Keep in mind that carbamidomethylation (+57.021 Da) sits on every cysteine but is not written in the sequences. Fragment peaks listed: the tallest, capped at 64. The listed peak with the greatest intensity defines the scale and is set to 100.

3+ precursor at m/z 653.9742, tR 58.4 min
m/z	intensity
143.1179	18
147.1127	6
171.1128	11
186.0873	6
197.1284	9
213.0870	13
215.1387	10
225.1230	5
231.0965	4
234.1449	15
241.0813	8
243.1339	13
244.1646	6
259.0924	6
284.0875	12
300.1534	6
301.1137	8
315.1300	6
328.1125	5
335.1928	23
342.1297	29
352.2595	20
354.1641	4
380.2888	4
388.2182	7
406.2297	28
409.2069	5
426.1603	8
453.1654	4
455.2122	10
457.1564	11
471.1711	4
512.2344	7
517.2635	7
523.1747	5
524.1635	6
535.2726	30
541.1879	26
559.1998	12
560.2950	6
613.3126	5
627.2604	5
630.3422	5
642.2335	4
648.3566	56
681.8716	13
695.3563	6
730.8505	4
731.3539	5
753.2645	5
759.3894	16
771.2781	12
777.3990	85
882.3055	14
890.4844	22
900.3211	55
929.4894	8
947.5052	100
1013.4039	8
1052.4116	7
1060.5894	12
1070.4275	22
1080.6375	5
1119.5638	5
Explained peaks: y1 +K = 147.1127, y2 +S = 234.1449, y3 +T = 335.1928, y4 +A = 406.2297, y5 +E = 535.2726, y6 +L = 648.3566, y7 +E = 777.3990, y8 +I = 890.4844, y9 +G = 947.5052, y10 +I = 1060.5894, b2 +EE = 259.0924, b5 +GQD = 559.1998, b7 +PD = 771.2781, b8 +E = 900.3211, b9 +I = 1013.4039, b10 +G = 1070.4275, y4-H2O = 388.2182, y5-H2O = 517.2635, y6-H2O = 630.3422, y7-H2O = 759.3894, y9-H2O = 929.4894, b2-H2O = 241.0813, b4-H2O = 426.1603, b5-H2O = 541.1879, b7-H2O = 753.2645, b8-H2O = 882.3055, b10-H2O = 1052.4116, a2 = 231.0965, internal-IG-CO = 143.1179, internal-IG = 171.1128, internal-GQ = 186.0873, internal-DP = 213.0870, internal-EI-CO = 215.1387, internal-EI-H2O = 225.1230, internal-EI = 243.1339, internal-EIG = 300.1534, internal-GQD = 301.1137, internal-EGQ = 315.1300, internal-DPD = 328.1125, internal-PDE = 342.1297, internal-PDEI = 455.2122, internal-DPDE = 457.1564, internal-PDEIG = 512.2344
Putative peptide: EEGQDPDEIGIELEATSK
Confidence: very high, 99%
Mods: none
Elemental formula: C81H130N20O36
Theoretical neutral mass: 1958.8957 Da
Precursor error: +2.6 ppm
From protein: Scaffold attachment factor B2 (SAFB2, Q14151)
Location: 66-83
Species: Homo sapiens
Precursor neutral mass: 1958.901 Da
Residues whose order the peaks leave open: G3-D5, P6-D7

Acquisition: Derived from Homo sapiens. Recorded for this sample: strain: U2OS; treatment: untreated; time: 0 h; extract: His10-SUMO-2 conjugate purification (denaturing). Cleaved with trypsin. The peptide ions were fragmented by HCD.